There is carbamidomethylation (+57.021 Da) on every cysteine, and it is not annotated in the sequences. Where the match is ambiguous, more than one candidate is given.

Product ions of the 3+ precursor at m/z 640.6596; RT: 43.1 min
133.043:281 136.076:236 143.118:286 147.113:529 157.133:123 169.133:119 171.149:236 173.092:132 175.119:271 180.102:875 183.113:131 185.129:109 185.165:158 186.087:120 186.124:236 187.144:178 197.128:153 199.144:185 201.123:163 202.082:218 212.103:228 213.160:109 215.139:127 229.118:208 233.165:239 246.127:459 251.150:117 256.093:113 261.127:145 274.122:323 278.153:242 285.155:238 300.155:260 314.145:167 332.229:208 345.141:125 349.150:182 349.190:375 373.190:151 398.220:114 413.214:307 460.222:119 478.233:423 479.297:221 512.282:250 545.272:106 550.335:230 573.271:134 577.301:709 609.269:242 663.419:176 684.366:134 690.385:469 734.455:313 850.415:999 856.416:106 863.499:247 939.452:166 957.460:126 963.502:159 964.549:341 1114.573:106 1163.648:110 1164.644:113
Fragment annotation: 133.043 Imm-C(cam) | 147.113 y(1) | 261.127 y(2)-NH3 | 278.153 y(2) | 285.155 b(3) | 300.155 int. VEA | 314.145 int. GQQ | 345.141 int. TAGD | 349.190 y(3) | 373.190 int. CIV | 413.214 b(4) | 460.222 y(4)-H2O | 478.233 y(4) | 512.282 b(5) | 577.301 y(5) | 684.366 b(7) | 690.385 y(6) | 850.415 y(7) | 856.416 b(9) | 939.452 b(10)-H2O | 957.460 b(10) | 963.502 y(8)
Peptide: VGQQVTAGDTLCIVEAMK [0.99]
Modifications: only the fixed ones
Elemental formula: C80H138N22O28S2
Calculated mass: 1918.9492 Da
Share of listed intensity explained: 43%
Bond coverage: 13 of 17
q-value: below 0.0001
Protein match: Biotin carboxyl carrier protein of acetyl-CoA carboxylase (accB, B6ENA1)
Residues the ladder does not order: V1-Q3, T6-A7, G8-D9
Another precursor seems to contribute: LM(ox)SNFFAQTEALAFGKK/3 at m/z 640.33, with 332.229 y(3) | 479.297 y(4) | 550.335 y(5) | 609.269 b(5) | 663.419 y(6) | 734.455 y(7) | 863.499 y(8) | 964.549 y(9) | 1163.648 y(11)

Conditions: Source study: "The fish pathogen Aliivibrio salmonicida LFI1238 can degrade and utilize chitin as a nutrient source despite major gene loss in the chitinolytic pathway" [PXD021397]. This sample is of Aliivibrio salmonicida LFI1238 origin. Recorded for this sample: strain: LFI1238; medium: minimal medium with 1% beta-chitin as sole carbon source; time: mid-exponential phase. Proteolysis: trypsin. The instrument in this experiment was Q Exactive; ions were fragmented by HCD.